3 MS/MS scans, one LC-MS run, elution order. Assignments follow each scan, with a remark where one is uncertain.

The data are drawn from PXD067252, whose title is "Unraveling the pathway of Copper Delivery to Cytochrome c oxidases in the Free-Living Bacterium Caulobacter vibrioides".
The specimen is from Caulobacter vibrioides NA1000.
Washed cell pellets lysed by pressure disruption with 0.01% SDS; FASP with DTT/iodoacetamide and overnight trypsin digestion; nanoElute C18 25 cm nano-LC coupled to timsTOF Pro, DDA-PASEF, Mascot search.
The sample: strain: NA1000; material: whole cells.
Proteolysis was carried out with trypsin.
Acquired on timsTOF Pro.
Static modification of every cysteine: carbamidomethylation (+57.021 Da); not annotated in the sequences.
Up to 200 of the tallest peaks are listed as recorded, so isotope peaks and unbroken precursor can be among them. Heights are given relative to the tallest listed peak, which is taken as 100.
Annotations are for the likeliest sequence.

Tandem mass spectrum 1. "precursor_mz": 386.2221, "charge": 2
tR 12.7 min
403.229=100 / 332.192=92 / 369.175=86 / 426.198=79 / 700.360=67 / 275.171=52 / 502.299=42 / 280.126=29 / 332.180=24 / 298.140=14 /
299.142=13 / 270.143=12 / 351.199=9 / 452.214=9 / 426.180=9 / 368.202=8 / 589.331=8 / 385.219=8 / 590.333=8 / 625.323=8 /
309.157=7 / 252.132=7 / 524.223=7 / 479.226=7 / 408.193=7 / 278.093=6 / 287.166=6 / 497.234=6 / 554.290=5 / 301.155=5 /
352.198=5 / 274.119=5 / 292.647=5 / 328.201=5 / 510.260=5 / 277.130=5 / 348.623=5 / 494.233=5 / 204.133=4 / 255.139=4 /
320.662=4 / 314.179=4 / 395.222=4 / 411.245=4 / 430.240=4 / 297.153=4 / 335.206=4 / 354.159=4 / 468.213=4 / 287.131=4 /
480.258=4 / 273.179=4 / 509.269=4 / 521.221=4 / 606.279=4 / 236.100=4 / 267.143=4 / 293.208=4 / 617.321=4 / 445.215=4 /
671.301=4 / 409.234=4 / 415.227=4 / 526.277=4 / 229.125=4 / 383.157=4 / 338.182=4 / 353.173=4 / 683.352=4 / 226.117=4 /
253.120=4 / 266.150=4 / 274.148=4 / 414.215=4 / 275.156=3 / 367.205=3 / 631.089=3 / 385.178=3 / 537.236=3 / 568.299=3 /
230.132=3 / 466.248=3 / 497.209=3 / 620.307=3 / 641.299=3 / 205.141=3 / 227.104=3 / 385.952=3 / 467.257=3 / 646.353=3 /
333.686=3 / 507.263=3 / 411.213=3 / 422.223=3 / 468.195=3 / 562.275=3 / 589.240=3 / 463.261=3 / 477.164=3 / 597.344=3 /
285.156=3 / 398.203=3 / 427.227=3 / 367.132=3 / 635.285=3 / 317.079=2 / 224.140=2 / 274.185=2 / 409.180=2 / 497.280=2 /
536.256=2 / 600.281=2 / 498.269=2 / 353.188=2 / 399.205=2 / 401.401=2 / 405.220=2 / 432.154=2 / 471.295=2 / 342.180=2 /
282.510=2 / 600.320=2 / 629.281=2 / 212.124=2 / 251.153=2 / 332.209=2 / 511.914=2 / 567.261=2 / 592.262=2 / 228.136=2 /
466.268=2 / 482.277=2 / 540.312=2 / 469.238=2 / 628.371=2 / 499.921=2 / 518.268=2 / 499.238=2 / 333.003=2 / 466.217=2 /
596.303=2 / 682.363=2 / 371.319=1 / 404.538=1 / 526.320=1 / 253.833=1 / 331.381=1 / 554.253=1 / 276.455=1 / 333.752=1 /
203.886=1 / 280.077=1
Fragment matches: 204.133 y2 +GK, 275.171 y3 +A, 332.192 y4 +G, 403.229 y5 +A, 502.299 y6 +V, 589.331 y7 +S, 270.143 b3 +VT[Dehydrated]S, 497.280 b6 +VAG, 568.299 b7 +A, 625.323 b8 +G, 314.179 y4-H2O, 252.132 b3-H2O, 351.199 b4-H2O, 540.312 a7, 228.136 internal-VAG
Call: VT[Dehydrated]SVAGAGK - likely or VTS[Dehydrated]VAGAGK - long shot
These differ only in where the modification sits.
Protein's organism: Caulobacter vibrioides | Precursor neutral mass: 770.430 Da

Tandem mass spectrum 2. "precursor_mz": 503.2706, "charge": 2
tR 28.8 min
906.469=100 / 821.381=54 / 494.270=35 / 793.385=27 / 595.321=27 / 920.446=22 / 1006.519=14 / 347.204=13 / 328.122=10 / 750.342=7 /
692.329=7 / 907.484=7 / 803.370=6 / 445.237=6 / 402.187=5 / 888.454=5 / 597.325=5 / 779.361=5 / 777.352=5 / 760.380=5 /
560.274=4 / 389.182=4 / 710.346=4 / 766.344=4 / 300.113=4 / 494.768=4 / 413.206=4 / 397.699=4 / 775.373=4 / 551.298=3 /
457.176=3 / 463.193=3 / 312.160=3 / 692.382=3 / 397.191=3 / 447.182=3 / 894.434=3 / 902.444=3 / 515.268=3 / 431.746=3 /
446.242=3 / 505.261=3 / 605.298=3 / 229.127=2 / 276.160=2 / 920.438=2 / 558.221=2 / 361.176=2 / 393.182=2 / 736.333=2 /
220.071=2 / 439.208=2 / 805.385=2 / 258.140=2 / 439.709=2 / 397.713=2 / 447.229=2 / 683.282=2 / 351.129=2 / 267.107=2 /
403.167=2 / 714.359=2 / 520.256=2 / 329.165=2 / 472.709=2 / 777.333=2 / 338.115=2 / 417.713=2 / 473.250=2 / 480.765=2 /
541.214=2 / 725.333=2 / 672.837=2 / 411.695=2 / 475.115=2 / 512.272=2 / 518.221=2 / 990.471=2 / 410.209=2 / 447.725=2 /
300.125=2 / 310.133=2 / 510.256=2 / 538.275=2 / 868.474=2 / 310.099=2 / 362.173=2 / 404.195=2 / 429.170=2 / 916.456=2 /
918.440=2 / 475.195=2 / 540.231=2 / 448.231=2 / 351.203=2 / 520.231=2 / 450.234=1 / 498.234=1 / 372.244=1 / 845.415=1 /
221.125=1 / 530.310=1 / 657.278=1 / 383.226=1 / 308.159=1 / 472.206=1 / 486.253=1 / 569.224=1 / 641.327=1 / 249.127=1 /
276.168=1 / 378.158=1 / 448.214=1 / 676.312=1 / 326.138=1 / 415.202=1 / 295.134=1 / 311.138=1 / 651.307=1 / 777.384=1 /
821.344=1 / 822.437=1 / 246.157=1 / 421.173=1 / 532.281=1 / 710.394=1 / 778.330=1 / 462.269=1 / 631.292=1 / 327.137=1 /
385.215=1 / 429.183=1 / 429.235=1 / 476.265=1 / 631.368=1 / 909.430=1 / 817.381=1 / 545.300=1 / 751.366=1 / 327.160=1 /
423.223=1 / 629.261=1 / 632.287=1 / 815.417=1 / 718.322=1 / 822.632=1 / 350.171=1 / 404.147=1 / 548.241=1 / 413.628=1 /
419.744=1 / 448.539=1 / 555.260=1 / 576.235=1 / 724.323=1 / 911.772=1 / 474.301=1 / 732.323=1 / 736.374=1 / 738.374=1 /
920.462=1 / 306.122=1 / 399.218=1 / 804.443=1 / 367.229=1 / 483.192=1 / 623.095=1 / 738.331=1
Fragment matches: 246.157 y2 +AR, 347.204 y3 +T, 494.270 y4 +F, 595.321 y5 +T, 710.346 y6 +D, 793.385 y7 +T[Dehydrated], 397.191 y7^2+, 906.469 y8 +L, 512.272 b5, 760.380 b7 +FT, 229.127 y2-NH3, 476.265 y4-H2O, 692.329 y6-H2O, 775.373 y7-H2O, 888.454 y8-H2O, 641.327 b6-H2O, 350.171 internal-TFT, 413.206 internal-LT[Dehydrated]DT
Call: VLT[Dehydrated]DTFTAR - very likely
Monoisotopic mass: 1004.5291 Da | Precursor mass error: -2.4 ppm | Cleavages seen: 7 of 8 | Protein's organism: Caulobacter vibrioides | Precursor neutral mass: 1004.527 Da

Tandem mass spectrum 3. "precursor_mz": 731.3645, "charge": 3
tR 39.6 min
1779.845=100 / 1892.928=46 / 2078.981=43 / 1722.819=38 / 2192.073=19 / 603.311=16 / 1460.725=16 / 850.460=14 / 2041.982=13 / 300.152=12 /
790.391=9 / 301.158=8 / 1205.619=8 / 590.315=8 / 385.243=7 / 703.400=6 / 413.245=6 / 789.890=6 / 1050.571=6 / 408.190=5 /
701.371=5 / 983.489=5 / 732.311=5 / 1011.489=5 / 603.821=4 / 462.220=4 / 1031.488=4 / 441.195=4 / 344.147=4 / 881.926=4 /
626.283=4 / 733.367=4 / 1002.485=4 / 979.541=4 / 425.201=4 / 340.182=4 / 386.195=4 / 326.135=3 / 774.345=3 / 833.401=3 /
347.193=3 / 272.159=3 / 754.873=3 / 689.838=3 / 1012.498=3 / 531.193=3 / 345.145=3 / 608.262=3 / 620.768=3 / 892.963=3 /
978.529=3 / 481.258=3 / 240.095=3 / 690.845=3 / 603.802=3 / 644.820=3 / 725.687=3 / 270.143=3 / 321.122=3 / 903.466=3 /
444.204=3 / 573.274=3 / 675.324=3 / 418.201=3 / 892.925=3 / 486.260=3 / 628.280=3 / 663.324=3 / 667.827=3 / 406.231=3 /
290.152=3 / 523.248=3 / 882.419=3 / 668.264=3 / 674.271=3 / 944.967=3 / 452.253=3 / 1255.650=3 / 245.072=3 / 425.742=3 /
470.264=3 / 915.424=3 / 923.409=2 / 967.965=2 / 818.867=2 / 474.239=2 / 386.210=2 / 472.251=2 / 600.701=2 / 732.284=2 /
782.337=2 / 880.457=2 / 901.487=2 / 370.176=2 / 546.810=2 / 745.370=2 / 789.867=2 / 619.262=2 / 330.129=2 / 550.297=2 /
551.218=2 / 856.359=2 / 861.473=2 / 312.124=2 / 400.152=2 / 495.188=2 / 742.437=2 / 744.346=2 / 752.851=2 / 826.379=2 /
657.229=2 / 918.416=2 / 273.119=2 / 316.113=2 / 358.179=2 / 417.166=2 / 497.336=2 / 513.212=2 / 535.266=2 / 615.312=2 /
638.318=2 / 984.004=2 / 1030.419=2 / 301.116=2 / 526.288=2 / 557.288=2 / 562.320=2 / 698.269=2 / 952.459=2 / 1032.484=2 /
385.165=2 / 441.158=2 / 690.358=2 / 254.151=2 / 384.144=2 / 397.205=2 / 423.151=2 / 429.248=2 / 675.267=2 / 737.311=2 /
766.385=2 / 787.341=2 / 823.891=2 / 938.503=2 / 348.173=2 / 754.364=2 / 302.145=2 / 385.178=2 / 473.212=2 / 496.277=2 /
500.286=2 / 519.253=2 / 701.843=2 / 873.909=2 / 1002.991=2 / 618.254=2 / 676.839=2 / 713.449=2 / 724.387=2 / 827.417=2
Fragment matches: 347.193 y3 +EAK, 462.220 y4 +D, 590.315 y5 +K, 703.400 y6 +L, 850.460 y7 +F, 425.742 y7^2+, 978.529 y8 +Q, 689.838 y12^2+, 754.364 y13^2+ +E, 789.890 y14^2+ +A, 833.401 y15^2+ +S, 1722.819 y16 +G, 1779.845 y17 +G, 1892.928 y18 +I, 1011.489 y19^2+ +E, 2078.981 y20 +G, 300.152 b3 +IGE, 413.245 b4 +I, 470.264 b5 +G, 444.204 y4-H2O, 481.258 y8-NH3^2+, 745.370 y13-H2O^2+, 1002.485 y19-H2O^2+, 1031.488 y20-NH3^2+, 452.253 b5-H2O, 272.159 a3, 385.243 a4, 725.687 precursor-NH3^3+, 2192.073 precursor, 273.119 internal-GGSA, 316.113 internal-DEA, 330.129 internal-AEE, 417.166 internal-SAEE, 486.260 internal-LKDE, 790.391 y14^2+ iso1, 979.541 y8 iso1, 1002.991 y19-H2O^2+ iso1
Call: IGEIGGSAEEEAAQFLKDEAK - near certain
Monoisotopic mass: 2191.0645 Da | Precursor mass error: +3.3 ppm | Cleavages seen: 15 of 20 | Protein's organism: Caulobacter vibrioides | Precursor neutral mass: 2191.072 Da